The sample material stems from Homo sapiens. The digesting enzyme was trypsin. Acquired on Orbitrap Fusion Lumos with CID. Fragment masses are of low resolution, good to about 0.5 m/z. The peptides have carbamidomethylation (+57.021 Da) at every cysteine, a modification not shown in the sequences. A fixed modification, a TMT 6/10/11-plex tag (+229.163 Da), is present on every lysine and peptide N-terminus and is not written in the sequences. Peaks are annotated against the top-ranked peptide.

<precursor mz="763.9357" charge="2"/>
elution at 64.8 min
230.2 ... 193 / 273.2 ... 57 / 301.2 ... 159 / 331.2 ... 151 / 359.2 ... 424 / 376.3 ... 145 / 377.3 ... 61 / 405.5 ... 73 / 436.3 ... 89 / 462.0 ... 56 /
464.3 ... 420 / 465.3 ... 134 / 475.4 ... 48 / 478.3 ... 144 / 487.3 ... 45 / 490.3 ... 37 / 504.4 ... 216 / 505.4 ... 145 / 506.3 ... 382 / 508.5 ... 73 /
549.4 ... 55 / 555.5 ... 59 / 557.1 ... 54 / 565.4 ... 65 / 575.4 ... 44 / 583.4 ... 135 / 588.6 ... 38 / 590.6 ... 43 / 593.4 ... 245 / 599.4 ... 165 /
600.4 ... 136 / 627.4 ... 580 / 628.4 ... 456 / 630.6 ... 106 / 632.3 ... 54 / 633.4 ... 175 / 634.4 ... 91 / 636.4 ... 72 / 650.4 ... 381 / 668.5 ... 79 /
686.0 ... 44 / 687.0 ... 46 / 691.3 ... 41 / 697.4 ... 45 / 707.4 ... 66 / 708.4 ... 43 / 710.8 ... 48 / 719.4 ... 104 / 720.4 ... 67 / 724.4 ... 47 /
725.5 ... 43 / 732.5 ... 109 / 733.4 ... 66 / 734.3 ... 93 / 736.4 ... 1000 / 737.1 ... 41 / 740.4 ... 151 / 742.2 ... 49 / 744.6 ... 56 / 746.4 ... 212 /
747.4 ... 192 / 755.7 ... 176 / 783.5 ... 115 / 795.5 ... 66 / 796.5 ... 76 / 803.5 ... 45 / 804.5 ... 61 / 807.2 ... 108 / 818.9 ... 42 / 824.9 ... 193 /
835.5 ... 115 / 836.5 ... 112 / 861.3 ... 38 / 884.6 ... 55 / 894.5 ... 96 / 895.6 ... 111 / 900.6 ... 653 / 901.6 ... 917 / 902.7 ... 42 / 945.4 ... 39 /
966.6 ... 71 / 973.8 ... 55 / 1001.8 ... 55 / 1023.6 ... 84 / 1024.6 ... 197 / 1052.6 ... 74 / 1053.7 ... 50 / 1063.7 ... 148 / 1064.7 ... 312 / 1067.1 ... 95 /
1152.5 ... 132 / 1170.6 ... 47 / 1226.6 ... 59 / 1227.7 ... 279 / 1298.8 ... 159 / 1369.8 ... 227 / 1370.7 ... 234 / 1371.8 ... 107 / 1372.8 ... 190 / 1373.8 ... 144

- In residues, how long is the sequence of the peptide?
  The peptide has 9 residues.

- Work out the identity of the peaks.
  900.6 -> y6; 627.4 -> b3; 464.3 -> b2; 504.4 -> y2; 633.4 -> y3; 599.4 -> a3; 301.2 -> b1; 1063.7 -> y7; 376.3 -> y1; 465.3 -> b2 M+1; 732.5 -> y4; 894.5 -> b6; 634.4 -> y3 M+1; 436.3 -> a2; 1023.6 -> b7; 795.5 -> b5; 733.4 -> y4 M+1; 1226.6 -> y8; 273.2 -> a1; 724.4 -> b4; 803.5 -> y5; 487.3 -> y2-NH3

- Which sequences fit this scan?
  AYYPAVEQK [0.99]

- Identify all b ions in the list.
  b1, b2, b3, b4, b5, b6 and b7.

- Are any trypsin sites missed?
  None were missed.

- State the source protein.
  PHD finger protein 20 (PHF20, Q9BVI0), residues 846 to 854.